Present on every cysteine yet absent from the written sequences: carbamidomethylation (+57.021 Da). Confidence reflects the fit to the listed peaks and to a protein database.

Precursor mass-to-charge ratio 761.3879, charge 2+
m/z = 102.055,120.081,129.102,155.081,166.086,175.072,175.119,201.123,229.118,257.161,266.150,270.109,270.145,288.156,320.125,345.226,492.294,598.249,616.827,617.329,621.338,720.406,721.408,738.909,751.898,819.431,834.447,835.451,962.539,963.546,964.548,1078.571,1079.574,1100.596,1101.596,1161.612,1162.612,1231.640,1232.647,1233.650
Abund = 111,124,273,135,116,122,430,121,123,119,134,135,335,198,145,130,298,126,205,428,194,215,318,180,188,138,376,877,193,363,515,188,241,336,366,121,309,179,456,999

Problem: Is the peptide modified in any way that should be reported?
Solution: Yes, as follows: acetylation on the N-terminus.

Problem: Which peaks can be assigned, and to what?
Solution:
102.055 → a1
120.081 → imm. F
175.119 → y1
257.161 → y2-NH3
345.226 → y3
492.294 → y4
621.338 → y5
720.406 → y6
834.447 → y7
962.539 → y8

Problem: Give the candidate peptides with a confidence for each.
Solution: (+42.01)-SIAMDKNVEFAVR
Probability: 0.99